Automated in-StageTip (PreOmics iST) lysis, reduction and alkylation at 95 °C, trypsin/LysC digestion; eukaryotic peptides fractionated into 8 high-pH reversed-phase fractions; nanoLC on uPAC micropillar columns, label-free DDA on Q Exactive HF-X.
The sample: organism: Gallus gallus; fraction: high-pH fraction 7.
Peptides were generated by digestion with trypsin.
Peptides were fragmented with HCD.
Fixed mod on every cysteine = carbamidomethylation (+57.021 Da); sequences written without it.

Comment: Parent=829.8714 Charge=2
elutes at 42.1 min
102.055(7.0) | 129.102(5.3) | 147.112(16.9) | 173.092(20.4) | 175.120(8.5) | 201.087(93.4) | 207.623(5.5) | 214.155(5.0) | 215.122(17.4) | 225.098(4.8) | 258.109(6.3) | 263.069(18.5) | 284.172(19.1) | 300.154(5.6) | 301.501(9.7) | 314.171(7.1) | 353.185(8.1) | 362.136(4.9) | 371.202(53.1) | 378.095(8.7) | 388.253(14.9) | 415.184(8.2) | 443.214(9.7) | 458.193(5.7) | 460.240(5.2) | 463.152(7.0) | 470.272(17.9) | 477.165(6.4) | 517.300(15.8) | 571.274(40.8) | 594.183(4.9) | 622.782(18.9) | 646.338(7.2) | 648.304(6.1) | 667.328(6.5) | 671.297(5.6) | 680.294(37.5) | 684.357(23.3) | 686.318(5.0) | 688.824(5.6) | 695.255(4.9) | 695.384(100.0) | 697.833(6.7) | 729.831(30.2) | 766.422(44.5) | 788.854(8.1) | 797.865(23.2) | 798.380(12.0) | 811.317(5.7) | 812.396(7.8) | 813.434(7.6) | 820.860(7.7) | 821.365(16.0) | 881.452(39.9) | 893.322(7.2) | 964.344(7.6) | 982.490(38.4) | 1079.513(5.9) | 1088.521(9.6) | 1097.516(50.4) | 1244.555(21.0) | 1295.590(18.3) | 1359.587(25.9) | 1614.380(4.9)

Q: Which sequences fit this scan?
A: AEVDM(+15.99)DTDAPQVSHK (almost certain, 99%)

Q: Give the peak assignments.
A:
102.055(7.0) Imm-E | 129.102(5.3) y1-H2O+ | 147.112(16.9) y1+ | 173.092(20.4) a2+ | 175.120(8.5) ? | 201.087(93.4) b2+ | 207.623(5.5) ? | 214.155(5.0) ? | 215.122(17.4) ? | 225.098(4.8) internal SH | 258.109(6.3) ? | 263.069(18.5) internal DM(+15.99) | 284.172(19.1) y2+ | 300.154(5.6) b3+ | 301.501(9.7) ? | 314.171(7.1) ? | 353.185(8.1) ? | 362.136(4.9) internal VDM(+15.99) | 371.202(53.1) y3+ | 378.095(8.7) internal DM(+15.99)D | 388.253(14.9) ? | 415.184(8.2) b4+ | 443.214(9.7) ? | 458.193(5.7) ? | 460.240(5.2) ? | 463.152(7.0) ? | 470.272(17.9) y4+ | 477.165(6.4) internal VDM(+15.99)D | 517.300(15.8) ? | 571.274(40.8) ? | 594.183(4.9) ? | 622.782(18.9) y11++ | 646.338(7.2) ? | 648.304(6.1) ? | 667.328(6.5) ? | 671.297(5.6) y12-H2O++ | 680.294(37.5) y12++ | 684.357(23.3) ? | 686.318(5.0) ? | 688.824(5.6) ? | 695.255(4.9) ? | 695.384(100.0) y6+ | 697.833(6.7) y13-CH4SO++ | 729.831(30.2) y13++ | 766.422(44.5) y7+ | 788.854(8.1) ? | 797.865(23.2) p-CH4SO++ | 798.380(12.0) ? | 811.317(5.7) ? | 812.396(7.8) ? | 813.434(7.6) ? | 820.860(7.7) p-H2O++ | 821.365(16.0) p-NH3++ | 881.452(39.9) y8+ | 893.322(7.2) b8+ | 964.344(7.6) b9+ | 982.490(38.4) y9+ | 1079.513(5.9) y10-H2O+ | 1088.521(9.6) ? | 1097.516(50.4) y10+ | 1244.555(21.0) y11+ | 1295.590(18.3) y12-CH4SO+ | 1359.587(25.9) y12+ | 1614.380(4.9) ?

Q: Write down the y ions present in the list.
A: y1, y2, y3, y4, y6, y7, y8, y9, y10, y11, y12 and y13.

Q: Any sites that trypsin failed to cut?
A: No missed cleavages.

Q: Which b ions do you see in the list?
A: b2, b3, b4, b8 and b9.

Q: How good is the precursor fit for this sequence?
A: Using the theoretical m/z of 829.8700, one obtains an error of +1.7 ppm.